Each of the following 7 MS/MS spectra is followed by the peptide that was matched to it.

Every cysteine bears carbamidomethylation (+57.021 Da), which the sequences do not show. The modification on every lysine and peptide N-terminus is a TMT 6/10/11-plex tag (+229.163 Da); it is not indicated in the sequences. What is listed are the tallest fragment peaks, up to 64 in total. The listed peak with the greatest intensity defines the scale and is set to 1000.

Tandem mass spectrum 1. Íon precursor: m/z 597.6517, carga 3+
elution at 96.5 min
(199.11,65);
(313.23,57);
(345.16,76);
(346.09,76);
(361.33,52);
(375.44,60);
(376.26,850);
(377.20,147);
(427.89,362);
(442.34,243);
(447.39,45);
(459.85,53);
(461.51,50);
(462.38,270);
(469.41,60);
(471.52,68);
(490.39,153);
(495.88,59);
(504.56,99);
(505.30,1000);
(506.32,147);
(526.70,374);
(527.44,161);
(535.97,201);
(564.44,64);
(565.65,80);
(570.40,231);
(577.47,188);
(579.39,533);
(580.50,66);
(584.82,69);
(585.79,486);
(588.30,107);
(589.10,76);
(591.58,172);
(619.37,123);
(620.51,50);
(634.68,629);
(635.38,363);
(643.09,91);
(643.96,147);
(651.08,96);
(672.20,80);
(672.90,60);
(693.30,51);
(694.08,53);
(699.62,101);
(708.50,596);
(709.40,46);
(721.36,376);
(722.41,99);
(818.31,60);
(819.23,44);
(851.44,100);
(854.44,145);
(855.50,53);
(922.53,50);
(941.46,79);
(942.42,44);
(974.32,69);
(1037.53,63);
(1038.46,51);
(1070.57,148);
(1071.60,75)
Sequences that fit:
1. VIPEDASESEEK [secure]
Elemental formula: C71[13C]8H129N15[15N]2O29; Calculated monoisotopic mass: 1789.9351 Da; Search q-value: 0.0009; Residues whose order the peaks leave open: V1-I2, P3-D5
Peak assignments: 505.30 y2 | 376.26 y1 | 634.68 b10-H2O++ | 708.50 b11++ | 579.39 b9++ | 721.36 y4 | 526.70 b8-H2O++ | 427.89 b6++ | 462.38 b7-H2O++ | 442.34 b2 | 570.40 b9-H2O++ | 535.97 b8++ | 1070.57 b8 | 506.32 y2 isotope | 377.20 y1 isotope | 643.96 b10++ | 854.44 b6 | 699.62 b11-H2O++ | 722.41 y4 isotope | 504.56 y7++ | 941.46 b7 | 1071.60 b8 isotope | 469.41 y6++ | 855.50 b6 isotope | 361.33 y4++ | 942.42 b7 isotope

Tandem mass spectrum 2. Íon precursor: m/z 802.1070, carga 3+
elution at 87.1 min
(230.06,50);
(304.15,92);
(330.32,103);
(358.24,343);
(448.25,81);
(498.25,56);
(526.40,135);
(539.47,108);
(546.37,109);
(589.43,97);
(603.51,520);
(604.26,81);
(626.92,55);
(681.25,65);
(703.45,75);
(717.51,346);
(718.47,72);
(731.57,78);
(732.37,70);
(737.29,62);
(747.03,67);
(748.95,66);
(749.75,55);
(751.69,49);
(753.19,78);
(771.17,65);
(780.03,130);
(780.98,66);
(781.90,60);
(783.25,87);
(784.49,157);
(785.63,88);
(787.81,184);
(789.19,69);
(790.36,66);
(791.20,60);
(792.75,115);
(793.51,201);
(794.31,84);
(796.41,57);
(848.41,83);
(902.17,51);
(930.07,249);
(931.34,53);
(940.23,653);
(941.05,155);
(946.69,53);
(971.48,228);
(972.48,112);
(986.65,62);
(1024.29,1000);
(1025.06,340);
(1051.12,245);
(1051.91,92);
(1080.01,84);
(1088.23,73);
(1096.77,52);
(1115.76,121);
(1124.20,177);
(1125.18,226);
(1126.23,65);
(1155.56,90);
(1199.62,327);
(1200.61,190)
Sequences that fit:
1. QPAPPKQPMPAAGELEER [secure]
Elemental formula: C100[13C]8H176N26[15N]2O31S; Calculated monoisotopic mass: 2403.2986 Da; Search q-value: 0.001; Residues whose order the peaks leave open: P2-A3, P4-K6, P8-M9, P10-E14
Peak assignments: 1024.29 y17++ | 940.23 y15++ | 603.51 b7++ | 717.51 b9++ | 358.24 b1 | 1199.62 y11 | 930.07 b14++ | 1051.12 b16++ | 971.48 y9 | 1200.61 y11 isotope | 526.40 b3 | 1115.76 b17++ | 792.75 b11-H2O++ | 972.48 y9 isotope | 546.37 y4 | 539.47 b6++ | 330.32 a1 | 304.15 y2 | 703.45 b5-NH3 | 986.65 b15++

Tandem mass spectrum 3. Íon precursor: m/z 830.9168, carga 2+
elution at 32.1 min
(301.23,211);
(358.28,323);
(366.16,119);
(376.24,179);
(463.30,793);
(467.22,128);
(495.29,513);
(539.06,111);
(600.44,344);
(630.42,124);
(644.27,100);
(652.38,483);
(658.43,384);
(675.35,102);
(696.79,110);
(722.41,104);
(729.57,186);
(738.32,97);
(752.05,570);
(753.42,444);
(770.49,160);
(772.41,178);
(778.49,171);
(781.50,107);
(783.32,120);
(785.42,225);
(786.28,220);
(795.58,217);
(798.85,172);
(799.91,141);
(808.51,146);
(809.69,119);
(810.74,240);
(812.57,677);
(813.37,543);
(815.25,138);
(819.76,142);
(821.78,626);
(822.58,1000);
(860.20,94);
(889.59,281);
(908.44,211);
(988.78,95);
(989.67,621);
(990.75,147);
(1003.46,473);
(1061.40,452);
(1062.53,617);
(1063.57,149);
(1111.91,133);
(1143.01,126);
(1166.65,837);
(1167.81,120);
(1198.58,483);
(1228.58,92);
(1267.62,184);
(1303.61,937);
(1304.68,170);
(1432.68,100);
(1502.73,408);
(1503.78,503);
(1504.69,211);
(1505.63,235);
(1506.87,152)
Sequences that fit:
1. QHYNCEHSK [secure]
Elemental formula: C65[13C]8H111N19[15N]2O21S; Calculated monoisotopic mass: 1659.8193 Da; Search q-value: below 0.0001; Residues whose order the peaks leave open: none
Peak assignments: 1303.61 y8 | 1166.65 y7 | 463.30 y2 | 821.78 parent-H2O++ | 495.29 b2 | 652.38 y8++ | 1198.58 b7 | 1003.46 y6 | 1061.40 b6 | 658.43 b3 | 600.44 y3 | 358.28 b1 | 889.59 y5 | 729.57 y4 | 1267.62 b8-H2O | 376.24 y1 | 772.41 b4 | 1304.68 y8 isotope | 630.42 a3 | 1167.81 y7 isotope

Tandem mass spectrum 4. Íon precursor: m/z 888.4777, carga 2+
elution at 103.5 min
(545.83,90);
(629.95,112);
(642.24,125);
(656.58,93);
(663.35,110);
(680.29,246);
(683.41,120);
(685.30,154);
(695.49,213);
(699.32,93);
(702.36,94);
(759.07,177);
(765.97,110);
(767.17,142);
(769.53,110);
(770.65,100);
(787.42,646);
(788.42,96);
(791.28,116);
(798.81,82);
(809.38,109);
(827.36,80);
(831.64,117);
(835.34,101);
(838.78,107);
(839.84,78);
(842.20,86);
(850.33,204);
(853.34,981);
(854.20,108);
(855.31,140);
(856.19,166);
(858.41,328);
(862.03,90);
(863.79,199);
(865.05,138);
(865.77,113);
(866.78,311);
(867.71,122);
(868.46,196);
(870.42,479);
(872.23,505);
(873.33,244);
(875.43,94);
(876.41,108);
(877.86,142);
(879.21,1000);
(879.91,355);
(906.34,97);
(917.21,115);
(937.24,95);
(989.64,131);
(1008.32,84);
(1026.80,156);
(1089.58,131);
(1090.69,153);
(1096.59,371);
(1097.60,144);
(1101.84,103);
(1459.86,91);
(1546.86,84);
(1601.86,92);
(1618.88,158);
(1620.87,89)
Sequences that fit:
1. SSGPTQVPLPSSSFR [probable]
Elemental formula: C75[13C]4H127N20[15N]O25; Calculated monoisotopic mass: 1774.9417 Da; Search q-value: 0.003; Residues whose order the peaks leave open: S2-Q6, V7-L9, P10-F14
Peak assignments: 879.21 parent-H2O++ | 787.42 b6 | 1096.59 b9 | 680.29 y6 | 868.46 b7-H2O | 1097.60 b9 isotope | 989.64 y9 | 663.35 y6-NH3 | 769.53 b6-H2O | 788.42 b6 isotope | 1601.86 b14 | 1459.86 y14

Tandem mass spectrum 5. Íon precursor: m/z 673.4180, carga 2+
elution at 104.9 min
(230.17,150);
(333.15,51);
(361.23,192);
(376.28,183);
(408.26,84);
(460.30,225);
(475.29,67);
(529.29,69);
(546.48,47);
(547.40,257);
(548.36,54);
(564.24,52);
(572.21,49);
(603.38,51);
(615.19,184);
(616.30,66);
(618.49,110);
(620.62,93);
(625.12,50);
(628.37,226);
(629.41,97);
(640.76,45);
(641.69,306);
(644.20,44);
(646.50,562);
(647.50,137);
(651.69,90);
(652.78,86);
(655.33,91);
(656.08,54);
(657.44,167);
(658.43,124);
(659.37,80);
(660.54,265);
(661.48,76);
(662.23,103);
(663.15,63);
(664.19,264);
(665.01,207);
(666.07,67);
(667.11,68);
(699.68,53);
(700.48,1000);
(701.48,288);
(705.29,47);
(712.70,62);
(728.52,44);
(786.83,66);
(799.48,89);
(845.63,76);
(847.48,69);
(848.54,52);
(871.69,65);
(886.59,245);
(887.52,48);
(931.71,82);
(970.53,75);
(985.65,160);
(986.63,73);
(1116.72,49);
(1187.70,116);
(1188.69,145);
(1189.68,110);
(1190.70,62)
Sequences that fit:
1. MVSVPQVK [secure]
Elemental formula: C55[13C]8H110N12[15N]2O15S; Calculated monoisotopic mass: 1344.8205 Da; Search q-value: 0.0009; Residues whose order the peaks leave open: none
Peak assignments: 700.48 y4 | 646.50 b4 | 701.48 y4 isotope | 547.40 b3 | 886.59 y6 | 628.37 b4-H2O | 460.30 b2 | 361.23 b1 | 376.28 y1 | 985.65 y7 | 647.50 b4 isotope | 629.41 b4-H2O isotope | 799.48 y5 | 970.53 b7 | 986.63 y7 isotope | 529.29 b3-H2O | 475.29 y2 | 548.36 b3 isotope | 333.15 a1 | 603.38 y3 | 887.52 y6 isotope

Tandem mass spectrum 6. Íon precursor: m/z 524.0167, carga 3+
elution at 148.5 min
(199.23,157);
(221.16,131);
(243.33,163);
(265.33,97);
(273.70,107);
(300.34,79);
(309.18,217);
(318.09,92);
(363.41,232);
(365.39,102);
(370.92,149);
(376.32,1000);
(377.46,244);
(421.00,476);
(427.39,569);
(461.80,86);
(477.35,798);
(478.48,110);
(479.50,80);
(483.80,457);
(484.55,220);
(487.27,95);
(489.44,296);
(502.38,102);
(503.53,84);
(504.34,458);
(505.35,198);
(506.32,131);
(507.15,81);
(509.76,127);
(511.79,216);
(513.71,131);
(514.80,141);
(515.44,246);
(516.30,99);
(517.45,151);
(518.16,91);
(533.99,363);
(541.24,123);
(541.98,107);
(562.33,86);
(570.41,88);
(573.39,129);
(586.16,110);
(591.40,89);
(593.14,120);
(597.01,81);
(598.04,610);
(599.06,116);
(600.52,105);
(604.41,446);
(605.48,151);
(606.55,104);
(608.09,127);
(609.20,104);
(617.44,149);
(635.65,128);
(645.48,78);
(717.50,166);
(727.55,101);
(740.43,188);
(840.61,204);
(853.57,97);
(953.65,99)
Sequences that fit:
1. LEALAILLQK [secure]
Elemental formula: C68[13C]8H134N14[15N]2O18; Calculated monoisotopic mass: 1569.0271 Da; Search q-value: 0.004; Residues whose order the peaks leave open: L1-A5
Peak assignments: 376.32 y1 | 477.35 b7++ | 598.04 b9++ | 421.00 b6++ | 504.34 y2 | 533.99 b8++ | 515.44 a3 | 377.46 y1 isotope | 840.61 b6 | 505.35 y2 isotope | 617.44 y3 | 727.55 b5 | 953.65 b7 | 518.16 parent-H2O+++ | 300.34 y3-H2O++

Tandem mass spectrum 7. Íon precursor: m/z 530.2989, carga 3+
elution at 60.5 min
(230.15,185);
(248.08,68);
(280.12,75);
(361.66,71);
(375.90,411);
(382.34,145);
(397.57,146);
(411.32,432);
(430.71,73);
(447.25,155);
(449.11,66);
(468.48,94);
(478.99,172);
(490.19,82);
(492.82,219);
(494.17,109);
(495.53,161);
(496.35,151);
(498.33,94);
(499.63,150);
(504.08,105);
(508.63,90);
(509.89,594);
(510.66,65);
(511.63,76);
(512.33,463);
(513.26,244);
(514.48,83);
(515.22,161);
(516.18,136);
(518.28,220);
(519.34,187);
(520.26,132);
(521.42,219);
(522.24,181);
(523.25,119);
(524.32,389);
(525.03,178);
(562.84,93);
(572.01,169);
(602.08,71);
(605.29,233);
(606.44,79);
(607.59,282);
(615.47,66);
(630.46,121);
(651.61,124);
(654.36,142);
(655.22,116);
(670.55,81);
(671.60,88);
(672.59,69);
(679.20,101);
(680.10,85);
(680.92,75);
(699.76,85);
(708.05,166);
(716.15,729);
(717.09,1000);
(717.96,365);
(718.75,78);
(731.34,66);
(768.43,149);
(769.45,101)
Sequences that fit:
1. KYAYSAASGGR [secure]
Elemental formula: C65[13C]8H115N17[15N]2O20; Calculated monoisotopic mass: 1587.8775 Da; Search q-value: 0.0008; Residues whose order the peaks leave open: K1-A3, S8-G10
Peak assignments: 411.32 b3++ or y9-H2O++ | 375.90 b2++ or y4 | 524.32 parent-H2O+++ | 607.59 b7++ | 605.29 y7 | 518.28 y6 | 492.82 b4++ or y10-H2O++ | 572.01 b6++ | 708.05 b10++ | 447.25 y5 | 768.43 y8 | 606.44 y7 isotope

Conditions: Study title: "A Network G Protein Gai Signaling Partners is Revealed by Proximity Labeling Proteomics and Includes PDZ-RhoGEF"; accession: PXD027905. Derived from Homo sapiens. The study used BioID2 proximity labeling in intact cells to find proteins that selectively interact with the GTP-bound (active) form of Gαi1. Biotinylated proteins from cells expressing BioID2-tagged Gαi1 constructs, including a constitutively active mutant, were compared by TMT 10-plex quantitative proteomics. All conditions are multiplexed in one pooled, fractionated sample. Peptides were generated by digestion with trypsin. Acquisition: CID on Orbitrap Fusion. Fragment masses are of low resolution, good to about 0.5 m/z.